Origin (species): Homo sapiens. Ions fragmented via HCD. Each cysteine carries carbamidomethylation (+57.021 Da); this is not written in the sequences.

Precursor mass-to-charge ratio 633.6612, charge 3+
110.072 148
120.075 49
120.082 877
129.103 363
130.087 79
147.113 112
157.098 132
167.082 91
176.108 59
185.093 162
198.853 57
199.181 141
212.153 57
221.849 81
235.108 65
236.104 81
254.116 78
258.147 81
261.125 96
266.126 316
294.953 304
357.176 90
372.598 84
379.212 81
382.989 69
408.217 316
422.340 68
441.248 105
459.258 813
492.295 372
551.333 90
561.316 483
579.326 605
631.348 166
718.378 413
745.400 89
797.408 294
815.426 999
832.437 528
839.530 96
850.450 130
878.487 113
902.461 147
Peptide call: HQLLSPSSFSPSATPSQK
Confidence in the match: 99%
Elemental formula: C83H131N23O28 | Intensity explained: 85% | From protein: DNA polymerase alpha subunit B (POLA2, Q14181) | Measured neutral mass: 1897.962 Da
Ion assignments: y1 = 147.11 | y4 = 459.26 | y6 = 631.35 | y7 = 718.38 | y8 = 815.43 | y8 2+ = 408.22 | y9 = 902.46 | b2 = 266.13 | b3 = 379.21 | b4 = 492.30 | b5 = 579.33 | b8 = 850.45 | y1-H2O = 129.10 | y1-NH3 = 130.09 | y2-NH3 = 258.15 | y4-H2O = 441.25 | y8-H2O = 797.41 | b5-H2O = 561.32 | b7-H2O = 745.40 | b8-H2O = 832.44 | a5 = 551.33 | internal SP-CO = 157.10 | internal SP-H2O = 167.08 | internal SP = 185.09 | internal SF = 235.11 | internal PSAT = 357.18 | imm. H = 110.07 | imm. F = 120.08